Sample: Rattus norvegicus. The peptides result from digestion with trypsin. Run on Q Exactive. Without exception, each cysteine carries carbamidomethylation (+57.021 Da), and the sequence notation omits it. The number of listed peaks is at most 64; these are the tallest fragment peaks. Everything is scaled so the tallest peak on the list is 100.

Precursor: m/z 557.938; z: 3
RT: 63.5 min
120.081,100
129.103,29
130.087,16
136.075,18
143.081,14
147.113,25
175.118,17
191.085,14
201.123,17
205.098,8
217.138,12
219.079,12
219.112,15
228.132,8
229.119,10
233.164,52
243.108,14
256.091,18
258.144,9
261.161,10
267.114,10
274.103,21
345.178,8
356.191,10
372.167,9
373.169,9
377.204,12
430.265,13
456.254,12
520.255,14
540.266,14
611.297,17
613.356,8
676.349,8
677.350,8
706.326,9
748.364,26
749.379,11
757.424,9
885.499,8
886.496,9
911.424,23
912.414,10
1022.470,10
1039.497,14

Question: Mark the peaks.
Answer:
* 120.081 = imm F
* 129.103 = y1-H2O
* 130.087 = y1-NH3
* 136.075 = imm Y
* 147.113 = y1
* 205.098 = int FG
* 228.132 = int VQ
* 233.164 = a2
* 256.091 = int GTD-H2O
* 258.144 = y2-H2O
* 261.161 = b2
* 274.103 = int GTD
* 372.167 = int YHA
* 373.169 = int GTDV
* 377.204 = y3
* 520.255 = y8++
* 540.266 = y4
* 611.297 = y5
* 706.326 = y12++
* 748.364 = y6
* 911.424 = y7
* 1022.470 = y8-NH3
* 1039.497 = y8

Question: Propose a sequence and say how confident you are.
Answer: IFGTDVQYHAYTEK 99%